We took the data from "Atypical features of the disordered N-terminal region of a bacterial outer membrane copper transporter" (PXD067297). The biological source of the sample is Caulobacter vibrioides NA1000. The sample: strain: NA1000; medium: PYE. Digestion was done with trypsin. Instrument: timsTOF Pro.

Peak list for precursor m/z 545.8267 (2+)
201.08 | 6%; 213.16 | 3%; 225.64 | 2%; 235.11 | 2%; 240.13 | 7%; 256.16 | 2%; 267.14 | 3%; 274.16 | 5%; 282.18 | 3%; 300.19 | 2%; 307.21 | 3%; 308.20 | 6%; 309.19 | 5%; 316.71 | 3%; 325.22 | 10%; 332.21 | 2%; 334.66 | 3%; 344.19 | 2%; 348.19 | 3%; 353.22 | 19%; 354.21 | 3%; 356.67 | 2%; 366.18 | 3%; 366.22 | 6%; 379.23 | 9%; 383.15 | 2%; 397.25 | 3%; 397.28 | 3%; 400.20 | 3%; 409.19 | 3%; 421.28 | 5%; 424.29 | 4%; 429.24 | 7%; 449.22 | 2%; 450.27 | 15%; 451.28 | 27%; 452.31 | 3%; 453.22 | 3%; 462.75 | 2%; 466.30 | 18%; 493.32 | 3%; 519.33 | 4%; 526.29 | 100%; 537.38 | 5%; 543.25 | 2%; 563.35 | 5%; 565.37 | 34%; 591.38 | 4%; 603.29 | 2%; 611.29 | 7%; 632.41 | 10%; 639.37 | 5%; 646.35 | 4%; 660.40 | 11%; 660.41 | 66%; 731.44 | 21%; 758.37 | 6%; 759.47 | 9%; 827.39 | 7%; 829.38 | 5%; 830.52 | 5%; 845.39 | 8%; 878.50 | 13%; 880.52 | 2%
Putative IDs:
- IVPAALPPLAE - 98%
Mass error: -4.2 ppm | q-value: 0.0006 | Organism: Caulobacter vibrioides | Neutral mass: 1089.639 Da
Ions assigned:
y5: 526.29
b6: 565.37
internal PAAL: 353.22
internal PAALP: 450.27
y9: 878.50
b8: 759.47
internal ALPP: 379.23
internal PAA: 240.13
y4: 429.24
internal LPP: 308.20
y2-H2O: 201.08
y6: 639.37
internal LPPL: 421.28
a6: 537.38
internal ALP: 282.18
b2: 213.16